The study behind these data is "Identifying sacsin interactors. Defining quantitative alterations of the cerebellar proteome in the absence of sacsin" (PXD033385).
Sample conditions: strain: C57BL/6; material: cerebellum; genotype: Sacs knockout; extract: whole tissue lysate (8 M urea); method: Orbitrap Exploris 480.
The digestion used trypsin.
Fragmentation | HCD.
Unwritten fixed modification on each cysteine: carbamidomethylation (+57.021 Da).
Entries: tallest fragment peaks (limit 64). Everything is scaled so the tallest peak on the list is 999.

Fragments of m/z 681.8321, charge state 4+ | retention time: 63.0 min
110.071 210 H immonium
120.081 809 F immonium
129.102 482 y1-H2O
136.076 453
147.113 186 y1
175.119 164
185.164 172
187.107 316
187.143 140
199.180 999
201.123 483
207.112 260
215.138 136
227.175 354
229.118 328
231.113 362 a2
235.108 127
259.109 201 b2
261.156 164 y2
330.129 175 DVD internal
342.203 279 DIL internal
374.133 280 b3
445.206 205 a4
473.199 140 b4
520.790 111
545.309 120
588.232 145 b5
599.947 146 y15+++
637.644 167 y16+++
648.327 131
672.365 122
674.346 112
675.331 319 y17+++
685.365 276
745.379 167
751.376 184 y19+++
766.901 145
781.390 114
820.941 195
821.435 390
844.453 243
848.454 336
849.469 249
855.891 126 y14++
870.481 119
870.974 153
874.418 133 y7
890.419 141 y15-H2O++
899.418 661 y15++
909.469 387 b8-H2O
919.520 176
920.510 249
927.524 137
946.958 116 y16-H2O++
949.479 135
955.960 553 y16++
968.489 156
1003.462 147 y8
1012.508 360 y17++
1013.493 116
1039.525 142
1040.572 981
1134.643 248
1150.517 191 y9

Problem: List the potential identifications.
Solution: [Gln->pyro-Glu]-QFDVDILISGHTHKFEAFEHENK [99%]

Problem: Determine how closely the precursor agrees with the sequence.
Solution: We calculate m/z 681.8318, so the error is +0.5 ppm.